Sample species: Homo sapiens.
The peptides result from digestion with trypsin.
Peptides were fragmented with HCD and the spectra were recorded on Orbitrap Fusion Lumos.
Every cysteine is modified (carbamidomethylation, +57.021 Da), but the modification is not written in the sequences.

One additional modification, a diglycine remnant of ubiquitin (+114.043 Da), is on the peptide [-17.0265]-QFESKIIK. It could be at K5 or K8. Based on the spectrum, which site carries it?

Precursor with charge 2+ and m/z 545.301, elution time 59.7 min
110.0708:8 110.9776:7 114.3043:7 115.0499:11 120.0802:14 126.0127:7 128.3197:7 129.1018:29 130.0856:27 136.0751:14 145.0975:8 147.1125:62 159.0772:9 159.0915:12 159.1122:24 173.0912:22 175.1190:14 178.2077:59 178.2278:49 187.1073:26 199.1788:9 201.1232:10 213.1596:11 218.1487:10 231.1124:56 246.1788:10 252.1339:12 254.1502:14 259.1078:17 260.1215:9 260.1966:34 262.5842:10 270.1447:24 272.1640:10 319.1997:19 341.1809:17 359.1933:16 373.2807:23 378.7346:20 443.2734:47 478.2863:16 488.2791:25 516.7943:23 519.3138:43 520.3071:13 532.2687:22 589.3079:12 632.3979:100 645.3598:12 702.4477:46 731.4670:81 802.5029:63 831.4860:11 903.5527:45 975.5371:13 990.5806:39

K5 carries the modification: [-17.0265]-QFESK[+114.0429]IIK. Fits K5, not K8: y1 at 147.1125, y2 at 260.1966 and y3 at 373.2807.

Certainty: 0.99
Peak assignments:
ion	m/z
y1	147.11
a2	231.11
y5	702.45
y2	260.20
y1-H2O	129.10
y1-NH3	130.09
y3	373.28
b2	259.11
imm(F)	120.08
y6	831.49
Likely also present: VSTAVLSITAK [z=2] - b2 187.11, y2 218.15, y3 319.20, b4 359.19, y5 519.31, y6 632.40, y7 731.47, y8 802.50, y9 903.55, y10 990.58